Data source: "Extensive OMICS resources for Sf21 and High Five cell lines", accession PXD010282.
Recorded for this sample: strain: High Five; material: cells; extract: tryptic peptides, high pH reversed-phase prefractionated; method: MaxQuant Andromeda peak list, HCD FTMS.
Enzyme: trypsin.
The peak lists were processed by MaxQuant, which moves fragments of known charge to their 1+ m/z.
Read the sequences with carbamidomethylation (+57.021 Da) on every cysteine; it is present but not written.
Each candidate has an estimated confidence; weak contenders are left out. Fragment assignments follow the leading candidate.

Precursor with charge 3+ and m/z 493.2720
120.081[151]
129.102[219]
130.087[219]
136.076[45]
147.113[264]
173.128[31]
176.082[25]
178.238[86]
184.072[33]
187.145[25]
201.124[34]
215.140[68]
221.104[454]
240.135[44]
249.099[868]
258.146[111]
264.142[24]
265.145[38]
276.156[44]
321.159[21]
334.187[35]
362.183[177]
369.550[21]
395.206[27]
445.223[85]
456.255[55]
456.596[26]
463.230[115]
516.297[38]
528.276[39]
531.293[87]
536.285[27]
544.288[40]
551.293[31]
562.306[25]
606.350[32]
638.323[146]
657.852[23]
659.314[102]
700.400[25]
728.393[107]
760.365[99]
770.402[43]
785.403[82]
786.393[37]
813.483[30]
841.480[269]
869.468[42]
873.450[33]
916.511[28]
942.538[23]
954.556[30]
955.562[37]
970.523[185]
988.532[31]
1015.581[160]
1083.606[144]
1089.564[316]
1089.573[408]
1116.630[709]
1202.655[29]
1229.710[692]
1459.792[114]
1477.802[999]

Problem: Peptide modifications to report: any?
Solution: Yes. To report: cyclisation to pyroglutamate on the N-terminus.

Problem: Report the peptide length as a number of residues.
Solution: Its length is 12 residues.

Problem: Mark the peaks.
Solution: 129.102 (y1-H2O) | 130.087 (y1-NH3) | 147.113 (y1) | 173.128 (int(TV-CO)) | 187.145 (int(LT-CO)) | 201.124 (int(TV)) | 215.140 (int(LT)) | 221.104 (a2) | 249.099 (b2) | 258.146 (y2-H2O) | 276.156 (y2) | 334.187 (a3) | 362.183 (b3) | 445.223 (b4-H2O) | 463.230 (b4) | 528.276 (int(IREE)) | 536.285 (b9-H2O(2+)) | 544.288 (b5-H2O) | 606.350 (y10-H2O(2+)) | 786.393 (y6-NH3) | 916.511 (y7) | 1015.581 (y8) | 1089.573 (b9) | 1116.630 (y9) | 1202.655 (b10) | 1229.710 (y10) | 1477.802 (precursor)

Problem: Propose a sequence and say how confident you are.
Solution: [-17.0265]-QHLTVIREEIEK (secure, 99%)

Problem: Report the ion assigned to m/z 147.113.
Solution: m/z 147.113, ion y1, the last residue (K), charge 1+.

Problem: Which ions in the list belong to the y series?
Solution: y1, y2, y7, y8, y9 and y10.

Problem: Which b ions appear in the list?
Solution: b2, b3, b4, b9 and b10.